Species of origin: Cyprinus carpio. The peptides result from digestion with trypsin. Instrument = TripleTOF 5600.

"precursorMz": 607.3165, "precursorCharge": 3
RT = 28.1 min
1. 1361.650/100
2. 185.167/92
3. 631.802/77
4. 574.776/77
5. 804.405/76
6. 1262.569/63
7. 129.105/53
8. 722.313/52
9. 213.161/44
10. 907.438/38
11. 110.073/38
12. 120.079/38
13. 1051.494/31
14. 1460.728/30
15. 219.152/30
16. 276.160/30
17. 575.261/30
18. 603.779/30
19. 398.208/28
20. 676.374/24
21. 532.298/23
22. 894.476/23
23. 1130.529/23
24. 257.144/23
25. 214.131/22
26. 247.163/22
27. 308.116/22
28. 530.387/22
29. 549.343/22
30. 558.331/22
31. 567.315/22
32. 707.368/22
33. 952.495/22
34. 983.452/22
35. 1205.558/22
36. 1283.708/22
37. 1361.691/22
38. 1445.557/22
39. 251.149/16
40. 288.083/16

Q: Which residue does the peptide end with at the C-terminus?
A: Lysine, written K.

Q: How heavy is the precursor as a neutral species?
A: Neutral mass: 1818.928 Da; formula: (m/z − 1.00728) × 3.

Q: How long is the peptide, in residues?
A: 18 residues.

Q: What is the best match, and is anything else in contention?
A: IVFVVGGPGSGKGTQC[Carbamidomethyl]EK - 99%

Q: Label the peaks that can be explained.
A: 120.079 imm. F, 185.167 a2, 213.161 b2, 276.160 y2, 574.776 y11²⁺, 631.802 y13²⁺, 722.313 y6, 804.405 y16²⁺, 907.438 y8, 1051.494 y10, 1130.529 y11-H2O, 1205.558 y12, 1262.569 y13, 1361.650 y14, 1460.728 y15

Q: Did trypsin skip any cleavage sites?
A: Cleavage was missed after K12, for a total of 1.

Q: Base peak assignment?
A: You are looking at y14 at m/z 1361.650, which corresponds to the last 14 residues (VGGPGSGKGTQCEK), charge 1+.